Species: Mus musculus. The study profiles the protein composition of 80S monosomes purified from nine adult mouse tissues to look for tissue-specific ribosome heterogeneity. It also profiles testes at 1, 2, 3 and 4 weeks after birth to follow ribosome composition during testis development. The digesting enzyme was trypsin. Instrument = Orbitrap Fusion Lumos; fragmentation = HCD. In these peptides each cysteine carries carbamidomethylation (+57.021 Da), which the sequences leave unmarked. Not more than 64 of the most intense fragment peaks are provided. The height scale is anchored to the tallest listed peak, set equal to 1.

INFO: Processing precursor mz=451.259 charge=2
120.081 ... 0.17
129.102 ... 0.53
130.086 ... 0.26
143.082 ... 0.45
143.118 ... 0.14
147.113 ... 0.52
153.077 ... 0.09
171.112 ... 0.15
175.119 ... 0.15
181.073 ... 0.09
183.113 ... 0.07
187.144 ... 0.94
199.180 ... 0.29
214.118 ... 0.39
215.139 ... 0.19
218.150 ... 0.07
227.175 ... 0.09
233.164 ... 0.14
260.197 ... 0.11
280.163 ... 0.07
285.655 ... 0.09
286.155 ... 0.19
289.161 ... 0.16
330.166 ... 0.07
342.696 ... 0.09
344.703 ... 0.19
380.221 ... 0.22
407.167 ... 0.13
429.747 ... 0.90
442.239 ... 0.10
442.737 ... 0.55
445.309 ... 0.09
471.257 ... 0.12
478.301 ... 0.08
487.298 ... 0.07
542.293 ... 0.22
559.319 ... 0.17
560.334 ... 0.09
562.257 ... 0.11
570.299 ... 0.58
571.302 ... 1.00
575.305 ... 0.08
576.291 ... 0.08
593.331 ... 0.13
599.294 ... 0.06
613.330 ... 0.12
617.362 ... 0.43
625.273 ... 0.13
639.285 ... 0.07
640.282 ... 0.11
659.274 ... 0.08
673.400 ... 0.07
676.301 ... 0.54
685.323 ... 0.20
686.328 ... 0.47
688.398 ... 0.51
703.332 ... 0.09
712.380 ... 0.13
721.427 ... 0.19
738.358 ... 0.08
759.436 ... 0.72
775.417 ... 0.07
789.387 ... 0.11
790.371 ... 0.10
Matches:
1. [+43.0058]-VAAGDKVAK [probable]
Chemical formula: C38H68N12O13
Intensity explained: 30%
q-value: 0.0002
Residues the ladder does not order: K6-V7
Fragment assignments: {"y1-H2O": 129.102, "y1-NH3": 130.086, "b1": 143.082, "y1": 147.113, "b2": 214.118, "y2": 218.150, "y7(2+)": 344.703, "y8(2+)": 380.221, "y4": 445.309, "y5": 560.334, "y6": 617.362, "y7": 688.398, "y8": 759.436}